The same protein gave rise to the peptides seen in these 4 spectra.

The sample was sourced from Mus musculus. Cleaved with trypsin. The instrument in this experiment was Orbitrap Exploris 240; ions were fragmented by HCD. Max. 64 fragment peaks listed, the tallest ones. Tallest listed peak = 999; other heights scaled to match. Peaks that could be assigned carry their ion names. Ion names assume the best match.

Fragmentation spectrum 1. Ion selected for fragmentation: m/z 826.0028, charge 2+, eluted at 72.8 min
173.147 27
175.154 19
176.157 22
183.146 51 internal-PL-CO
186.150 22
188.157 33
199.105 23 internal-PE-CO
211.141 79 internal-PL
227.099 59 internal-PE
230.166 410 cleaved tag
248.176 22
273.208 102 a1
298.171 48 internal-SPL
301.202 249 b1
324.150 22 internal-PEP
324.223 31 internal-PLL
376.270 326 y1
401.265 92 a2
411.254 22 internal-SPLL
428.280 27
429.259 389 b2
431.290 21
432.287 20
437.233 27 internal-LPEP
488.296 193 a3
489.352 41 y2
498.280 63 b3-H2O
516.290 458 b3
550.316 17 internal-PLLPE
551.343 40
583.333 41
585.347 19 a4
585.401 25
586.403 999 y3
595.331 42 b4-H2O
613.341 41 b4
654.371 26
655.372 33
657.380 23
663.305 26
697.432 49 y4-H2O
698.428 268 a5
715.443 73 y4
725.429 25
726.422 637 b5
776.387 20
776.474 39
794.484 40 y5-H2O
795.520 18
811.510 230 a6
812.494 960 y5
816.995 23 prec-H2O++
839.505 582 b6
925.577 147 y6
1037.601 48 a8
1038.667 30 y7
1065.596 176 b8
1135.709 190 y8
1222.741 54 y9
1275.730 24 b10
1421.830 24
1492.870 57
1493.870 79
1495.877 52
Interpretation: (+229.16)-AQSPLLPEPLK(+229.16) (99%)

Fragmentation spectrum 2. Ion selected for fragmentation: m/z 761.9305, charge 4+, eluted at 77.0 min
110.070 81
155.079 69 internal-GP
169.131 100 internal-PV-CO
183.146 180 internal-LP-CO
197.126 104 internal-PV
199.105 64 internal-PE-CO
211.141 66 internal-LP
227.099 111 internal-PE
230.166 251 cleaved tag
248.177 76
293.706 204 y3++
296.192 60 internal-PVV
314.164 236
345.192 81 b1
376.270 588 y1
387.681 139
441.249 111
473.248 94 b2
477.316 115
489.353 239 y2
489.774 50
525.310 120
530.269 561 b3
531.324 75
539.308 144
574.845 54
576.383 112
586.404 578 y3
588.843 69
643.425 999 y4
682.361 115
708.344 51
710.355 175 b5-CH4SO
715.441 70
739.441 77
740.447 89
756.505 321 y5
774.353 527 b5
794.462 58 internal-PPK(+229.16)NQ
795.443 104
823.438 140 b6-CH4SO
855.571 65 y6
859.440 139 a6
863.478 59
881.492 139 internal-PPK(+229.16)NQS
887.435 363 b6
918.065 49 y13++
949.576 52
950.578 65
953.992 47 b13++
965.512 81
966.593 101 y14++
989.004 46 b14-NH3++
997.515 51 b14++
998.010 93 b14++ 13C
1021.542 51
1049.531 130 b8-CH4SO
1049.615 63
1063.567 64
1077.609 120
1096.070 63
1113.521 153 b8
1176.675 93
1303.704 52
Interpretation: (+229.16)-DQGPM(+15.99)LPEPPK(+229.16)NQSPVVLGPIK(+229.16) (99%)

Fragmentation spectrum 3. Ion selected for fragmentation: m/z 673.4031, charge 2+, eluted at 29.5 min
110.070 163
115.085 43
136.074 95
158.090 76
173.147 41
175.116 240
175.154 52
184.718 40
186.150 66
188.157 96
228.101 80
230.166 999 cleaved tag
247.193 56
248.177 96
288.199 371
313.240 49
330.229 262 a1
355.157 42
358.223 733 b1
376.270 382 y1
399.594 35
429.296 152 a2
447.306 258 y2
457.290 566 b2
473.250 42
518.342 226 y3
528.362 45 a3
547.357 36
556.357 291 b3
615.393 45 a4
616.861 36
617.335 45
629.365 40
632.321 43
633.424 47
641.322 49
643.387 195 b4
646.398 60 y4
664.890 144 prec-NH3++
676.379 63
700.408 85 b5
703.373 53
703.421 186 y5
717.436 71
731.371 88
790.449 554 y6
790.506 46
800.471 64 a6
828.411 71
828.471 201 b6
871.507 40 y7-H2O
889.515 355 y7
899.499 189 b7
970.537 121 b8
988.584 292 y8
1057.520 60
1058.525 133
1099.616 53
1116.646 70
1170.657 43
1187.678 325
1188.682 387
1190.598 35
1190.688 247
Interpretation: (+229.16)-QVVSGQAAK(+229.16) (99%)

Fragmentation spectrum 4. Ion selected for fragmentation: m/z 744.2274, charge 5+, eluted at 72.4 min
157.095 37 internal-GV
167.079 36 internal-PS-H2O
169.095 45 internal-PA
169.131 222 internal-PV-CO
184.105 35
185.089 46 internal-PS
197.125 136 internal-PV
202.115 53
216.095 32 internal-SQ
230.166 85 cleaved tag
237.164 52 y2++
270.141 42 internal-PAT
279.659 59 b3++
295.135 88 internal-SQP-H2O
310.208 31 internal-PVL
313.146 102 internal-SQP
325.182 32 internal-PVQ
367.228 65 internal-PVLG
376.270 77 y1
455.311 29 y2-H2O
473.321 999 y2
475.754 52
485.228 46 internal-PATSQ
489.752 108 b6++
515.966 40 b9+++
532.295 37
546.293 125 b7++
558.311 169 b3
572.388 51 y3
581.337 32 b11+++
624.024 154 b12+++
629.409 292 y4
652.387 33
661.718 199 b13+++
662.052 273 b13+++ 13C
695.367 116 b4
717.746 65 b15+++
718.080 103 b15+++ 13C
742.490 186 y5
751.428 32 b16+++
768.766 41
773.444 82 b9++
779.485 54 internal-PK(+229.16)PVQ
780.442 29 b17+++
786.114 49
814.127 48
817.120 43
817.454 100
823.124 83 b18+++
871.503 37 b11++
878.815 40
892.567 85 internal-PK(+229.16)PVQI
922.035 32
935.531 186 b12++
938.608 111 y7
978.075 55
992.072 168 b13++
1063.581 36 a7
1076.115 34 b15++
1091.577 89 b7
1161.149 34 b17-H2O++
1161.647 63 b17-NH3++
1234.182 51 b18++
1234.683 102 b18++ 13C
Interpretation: (+229.16)-RGDHPWIPK(+229.16)PVQIPATSQPSQPVLGVPK(+229.16) (99%)

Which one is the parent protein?
Microtubule-associated protein 6 (Map6, Q7TSJ2).

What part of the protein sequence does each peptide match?
RGDHPWIPKPVQIPATSQPSQPVLGVPK (166-193), QVVSGQAAK (530-538), AQSPLLPEPLK (685-695), DQGPMLPEPPKNQSPVVLGPIK (819-840).

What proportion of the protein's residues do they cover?
The sequence coverage is 70 of 906 residues, equal to 8%.